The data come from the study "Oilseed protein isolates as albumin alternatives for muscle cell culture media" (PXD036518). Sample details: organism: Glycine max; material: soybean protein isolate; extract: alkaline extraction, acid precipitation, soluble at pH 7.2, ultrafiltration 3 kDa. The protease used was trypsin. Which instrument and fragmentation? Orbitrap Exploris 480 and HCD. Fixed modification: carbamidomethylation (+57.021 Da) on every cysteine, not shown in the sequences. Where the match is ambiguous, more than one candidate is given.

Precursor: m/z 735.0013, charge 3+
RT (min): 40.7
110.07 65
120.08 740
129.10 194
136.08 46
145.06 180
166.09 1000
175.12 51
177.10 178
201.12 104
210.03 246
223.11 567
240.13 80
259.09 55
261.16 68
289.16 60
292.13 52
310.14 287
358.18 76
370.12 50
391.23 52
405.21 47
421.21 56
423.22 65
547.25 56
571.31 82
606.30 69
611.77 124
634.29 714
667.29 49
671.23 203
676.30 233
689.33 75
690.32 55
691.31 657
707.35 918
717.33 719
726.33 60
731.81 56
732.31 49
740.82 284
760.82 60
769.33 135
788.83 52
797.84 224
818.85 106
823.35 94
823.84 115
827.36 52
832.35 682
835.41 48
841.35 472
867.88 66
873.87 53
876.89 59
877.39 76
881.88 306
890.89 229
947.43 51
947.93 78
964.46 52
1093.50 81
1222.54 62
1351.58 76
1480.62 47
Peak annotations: 110.07 = imm. H, 120.08 = b(2)-H2O^2, 145.06 = GS internal, 166.09 = y(1), 201.12 = LS internal, 223.11 = y(2), 240.13 = b(2)-NH3, 259.09 = EE internal, 292.13 = y(3)-H2O, 310.14 = y(3), 405.21 = y(4)-H2O, 423.22 = y(4), 547.25 = b(9)^2, 611.77 = b(10)^2, 667.29 = b(11)-H2O^2, 676.30 = b(11)^2, 731.81 = b(12)-H2O^2, 732.31 = b(12)-NH3^2, 740.82 = b(12)^2, 760.82 = b(13)-NH3^2, 769.33 = b(13)^2, 788.83 = b(14)-H2O^2, 797.84 = b(14)^2, 832.35 = b(15)-H2O^2, 835.41 = b(7), 841.35 = b(15)^2, 881.88 = b(16)-H2O^2, 890.89 = b(16)^2, 947.43 = b(17)^2, 947.93 = b(17)^2 13C, 964.46 = b(8), 1093.50 = b(9), 1222.54 = b(10), 1351.58 = b(11), 1480.62 = b(12)
Interpretation: KQGQHQQEEEEEGGSVLSGF, 99%
Elemental formula: C91H139N27O37 | Calculated mass: 2201.9825 Da | Bonds covered: 13 of 19 | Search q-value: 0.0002 | Neutral mass: 2201.982 Da